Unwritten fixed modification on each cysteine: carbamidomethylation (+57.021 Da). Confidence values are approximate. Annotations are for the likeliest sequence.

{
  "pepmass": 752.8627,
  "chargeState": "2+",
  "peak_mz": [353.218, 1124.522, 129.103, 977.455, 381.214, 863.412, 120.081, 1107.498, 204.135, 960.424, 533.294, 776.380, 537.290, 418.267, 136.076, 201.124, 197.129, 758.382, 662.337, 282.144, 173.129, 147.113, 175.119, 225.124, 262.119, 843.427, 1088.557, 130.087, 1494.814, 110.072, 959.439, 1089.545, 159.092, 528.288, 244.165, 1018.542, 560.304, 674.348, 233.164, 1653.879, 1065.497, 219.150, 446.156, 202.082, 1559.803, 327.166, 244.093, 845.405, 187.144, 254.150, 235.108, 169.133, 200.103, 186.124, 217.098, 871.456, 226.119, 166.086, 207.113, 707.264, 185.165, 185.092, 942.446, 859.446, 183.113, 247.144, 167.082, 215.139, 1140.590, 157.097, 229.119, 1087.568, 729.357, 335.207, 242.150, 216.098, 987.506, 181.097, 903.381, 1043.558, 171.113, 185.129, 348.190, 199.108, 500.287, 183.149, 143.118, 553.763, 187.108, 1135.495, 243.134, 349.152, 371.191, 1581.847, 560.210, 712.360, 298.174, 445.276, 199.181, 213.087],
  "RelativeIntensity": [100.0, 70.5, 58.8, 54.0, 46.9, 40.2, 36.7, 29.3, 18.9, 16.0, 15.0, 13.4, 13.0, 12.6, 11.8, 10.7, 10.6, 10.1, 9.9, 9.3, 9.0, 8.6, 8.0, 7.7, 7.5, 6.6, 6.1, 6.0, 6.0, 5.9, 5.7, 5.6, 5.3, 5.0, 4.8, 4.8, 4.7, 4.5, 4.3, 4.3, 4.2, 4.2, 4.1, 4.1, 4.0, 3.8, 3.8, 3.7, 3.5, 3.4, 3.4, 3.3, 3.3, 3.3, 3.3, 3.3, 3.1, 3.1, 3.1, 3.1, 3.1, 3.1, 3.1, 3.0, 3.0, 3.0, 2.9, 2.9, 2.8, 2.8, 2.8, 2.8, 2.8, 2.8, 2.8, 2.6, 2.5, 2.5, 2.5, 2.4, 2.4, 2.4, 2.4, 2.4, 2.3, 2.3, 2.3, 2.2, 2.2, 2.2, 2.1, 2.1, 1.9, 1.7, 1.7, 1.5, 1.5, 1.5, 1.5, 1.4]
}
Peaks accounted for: 353.218 a4; 1124.522 y10; 129.103 y1-H2O; 977.455 y9; 381.214 b4; 863.412 y8; 120.081 Imm-F; 1107.498 y10-NH3; 204.135 y2; 960.424 y9-NH3; 533.294 y5; 776.380 y7; 418.267 y4; 201.124 DL-CO internal; 197.129 a2; 662.337 y6; 282.144 b3; 147.113 y1; 225.124 b2; 262.119 FN internal; 130.087 y1-NH3; 959.439 y9-H2O; 219.150 VF-CO internal; 446.156 SNED internal; 202.082 NS internal; 244.093 NE internal; 845.405 y8-H2O; 187.144 LT-CO internal; 254.150 a3; 186.124 y2-H2O; 207.113 b2-H2O; 247.144 VF internal; 215.139 LT internal; 157.097 GV internal; 229.119 DL internal; 729.357 b7; 216.098 NE-CO internal; 171.113 IG internal; 143.118 IG-CO internal; 553.763 y10-H2O^2; 187.108 y2-NH3; 349.152 FNS internal
Top candidate: (pyro)-QIGVFNSNEDLTGK [0.90]
Modifications: cyclisation to pyroglutamate on the N-terminus
Precursor mass error: -6.4 ppm
Backbone bonds with an ion: 11 of 13
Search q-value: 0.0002
From protein: Calcium-transporting ATPase (SMACR_04583, A0A8S8ZYZ3)
Residues: 627-640
Taxon: Sordaria macrospora
Measured neutral mass: 1503.711 Da

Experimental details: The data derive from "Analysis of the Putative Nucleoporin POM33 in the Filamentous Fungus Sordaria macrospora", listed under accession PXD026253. Derived from Sordaria macrospora. Experimental condition: material: mycelium; medium: biomalt maize medium (BMM), liquid; time: 3 days growth; extract: anti-TagRFP-T pulldown, in-gel tryptic digest. Digest: trypsin. The mass spectrometer used for acquisition was Q Exactive HF. Multiply charged fragments may be listed at their singly charged m/z, since the data were charge-deconvoluted.